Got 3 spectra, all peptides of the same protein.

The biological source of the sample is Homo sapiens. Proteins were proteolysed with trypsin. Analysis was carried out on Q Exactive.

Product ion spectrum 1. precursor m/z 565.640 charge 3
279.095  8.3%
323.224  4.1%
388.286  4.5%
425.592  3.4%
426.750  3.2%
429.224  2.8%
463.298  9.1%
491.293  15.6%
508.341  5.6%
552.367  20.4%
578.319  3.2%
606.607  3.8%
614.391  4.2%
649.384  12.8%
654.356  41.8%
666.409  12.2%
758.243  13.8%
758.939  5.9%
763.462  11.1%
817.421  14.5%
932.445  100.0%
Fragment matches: 552.367 -> y2 +TK[TMTpro]; 666.409 -> y3 +N; 763.462 -> y4 +P; 491.293 -> b1 +[TMTpro]-W; 654.356 -> b2 +Y; 817.421 -> b3 +Y; 932.445 -> b4 +D; 649.384 -> y3-NH3; 463.298 -> a1; 279.095 -> YD internal
Proposed sequence: [TMTpro]-WYYDPNTK[TMTpro]
Confidence: firm, 99%

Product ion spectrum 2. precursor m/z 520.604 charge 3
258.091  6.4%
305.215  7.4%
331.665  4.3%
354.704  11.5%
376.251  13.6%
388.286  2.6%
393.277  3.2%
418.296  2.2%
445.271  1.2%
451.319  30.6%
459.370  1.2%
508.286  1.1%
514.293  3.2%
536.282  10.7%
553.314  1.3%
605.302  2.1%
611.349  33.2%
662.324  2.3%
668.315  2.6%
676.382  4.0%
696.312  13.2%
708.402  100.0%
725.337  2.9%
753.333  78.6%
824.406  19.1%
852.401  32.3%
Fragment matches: 451.319 -> y1 +K[TMTpro]; 611.349 -> y2 +C[Carbamidomethyl]; 708.402 -> y3 +P; 354.704 -> y3(2+); 376.251 -> b1 +[TMTpro]-A; 536.282 -> b2 +C[Carbamidomethyl]; 696.312 -> b3 +C[Carbamidomethyl]; 753.333 -> b4 +G; 852.401 -> b5 +V; 508.286 -> a2; 668.315 -> a3; 725.337 -> a4; 824.406 -> a5; 258.091 -> PC[Carbamidomethyl] internal; 305.215 -> intact tag
Proposed sequence: [TMTpro]-AC[Carbamidomethyl]C[Carbamidomethyl]GVPC[Carbamidomethyl]K[TMTpro]
Confidence: firm, 99%

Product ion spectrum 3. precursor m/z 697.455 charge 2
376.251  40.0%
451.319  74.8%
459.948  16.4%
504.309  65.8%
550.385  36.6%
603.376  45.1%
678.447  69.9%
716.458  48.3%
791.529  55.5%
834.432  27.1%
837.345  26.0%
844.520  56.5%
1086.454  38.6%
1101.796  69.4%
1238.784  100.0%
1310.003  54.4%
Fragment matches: 451.319 -> y1 +K[TMTpro]; 550.385 -> y2 +V; 678.447 -> y4 +GA; 791.529 -> y5 +L; 376.251 -> b1 +[TMTpro]-A; 504.309 -> b2 +Q; 603.376 -> b3 +V; 716.458 -> b4 +L; 844.520 -> b6 +GA
Proposed sequence: [TMTpro]-AQVLGAVK[TMTpro]
Confidence: firm, 99%

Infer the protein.
Collagen alpha-3(VI) chain (COL6A3, P12111).